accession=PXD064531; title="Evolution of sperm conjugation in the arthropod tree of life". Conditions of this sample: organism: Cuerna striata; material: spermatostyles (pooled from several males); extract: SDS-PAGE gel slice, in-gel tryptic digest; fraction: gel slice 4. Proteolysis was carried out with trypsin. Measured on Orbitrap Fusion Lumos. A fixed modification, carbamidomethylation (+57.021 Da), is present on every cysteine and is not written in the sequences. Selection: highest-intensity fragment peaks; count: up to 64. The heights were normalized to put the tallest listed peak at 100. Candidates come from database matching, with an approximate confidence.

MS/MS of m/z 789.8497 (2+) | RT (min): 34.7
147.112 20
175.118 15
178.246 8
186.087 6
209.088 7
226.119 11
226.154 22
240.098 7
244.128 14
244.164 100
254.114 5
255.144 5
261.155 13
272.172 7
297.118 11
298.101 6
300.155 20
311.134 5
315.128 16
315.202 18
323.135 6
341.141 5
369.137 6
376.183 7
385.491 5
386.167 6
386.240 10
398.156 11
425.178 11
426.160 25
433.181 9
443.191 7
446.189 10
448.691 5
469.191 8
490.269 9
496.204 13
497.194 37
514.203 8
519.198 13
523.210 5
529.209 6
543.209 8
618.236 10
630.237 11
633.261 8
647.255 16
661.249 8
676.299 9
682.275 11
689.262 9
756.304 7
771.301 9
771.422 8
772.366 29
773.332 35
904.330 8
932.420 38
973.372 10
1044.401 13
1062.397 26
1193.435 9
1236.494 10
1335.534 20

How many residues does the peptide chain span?
A total of 15 residues.

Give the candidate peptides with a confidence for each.
KDSDNSPCSAMAAPK
Probability: 99%

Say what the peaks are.
y1 147.112, b2-H2O 226.119, y2-H2O 226.154, b2 244.128, y2 244.164, y3 315.202, y4 386.240, b4 446.189, b5-NH3 543.209, PCSAMA internal 618.236, b6-NH3 630.237, b6 647.255, b8 904.330, y9 932.420, b9-H2O 973.372, b10-H2O 1044.401, b10 1062.397, b11 1193.435, b13 1335.534

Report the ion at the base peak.
Ion y2 is the peak at m/z 244.164: the last 2 residues (PK), charge 1+.